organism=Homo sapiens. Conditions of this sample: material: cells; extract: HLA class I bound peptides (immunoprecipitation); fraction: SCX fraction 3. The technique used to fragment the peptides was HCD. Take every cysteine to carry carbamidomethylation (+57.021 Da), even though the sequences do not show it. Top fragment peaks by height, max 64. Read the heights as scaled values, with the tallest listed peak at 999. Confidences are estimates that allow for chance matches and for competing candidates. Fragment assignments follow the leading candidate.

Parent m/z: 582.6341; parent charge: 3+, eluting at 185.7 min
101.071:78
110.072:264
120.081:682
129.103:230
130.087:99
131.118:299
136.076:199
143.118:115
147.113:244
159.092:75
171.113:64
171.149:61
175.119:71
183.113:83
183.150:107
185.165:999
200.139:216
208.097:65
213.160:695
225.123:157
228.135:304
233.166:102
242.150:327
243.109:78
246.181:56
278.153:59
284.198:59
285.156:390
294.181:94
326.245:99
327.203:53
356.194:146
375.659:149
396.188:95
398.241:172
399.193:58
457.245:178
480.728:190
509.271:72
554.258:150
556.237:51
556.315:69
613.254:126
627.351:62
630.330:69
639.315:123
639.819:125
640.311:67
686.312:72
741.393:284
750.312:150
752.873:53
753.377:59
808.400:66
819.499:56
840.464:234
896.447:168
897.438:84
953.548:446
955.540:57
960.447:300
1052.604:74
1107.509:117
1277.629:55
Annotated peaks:
- y1 +K, 147.113
- y2 +M, 278.153
- y4 +MM[+15.9949], 556.237
- y5 +G, 613.254
- y6 +H, 750.312
- y6^2, 375.659
- y8 +PI, 960.447
- y8^2, 480.728
- y9 +F, 1107.509
- y9^2, 554.258
- y11 +GL, 1277.629
- y11^2, 639.315
- y13^2 +NL, 752.873
- b2 +IQ, 242.150
- b3 +N, 356.194
- y1-H2O, 129.103
- y1-NH3, 130.087
- y6-CH4SO, 686.312
- y8-CH4SO, 896.447
- y14-NH3^2, 808.400
- b2-NH3, 225.123
- b5-NH3, 509.271
- LGL internal, 284.198
- NLG internal, 285.156
- NLGL internal, 398.241
- imm Q, 101.071
- imm H, 110.072
- imm F, 120.081
- y11^2 isotope, 639.819
- y13^2 isotope, 753.377
Assignment: IQNLGLFPIHGMM[+15.9949]MK
Confidence: low, 55%
Alternatives: IQNLGLFPIHGM[+15.9949]MMK (low, 40%)
The fragments leave the site open.
Species: Homo sapiens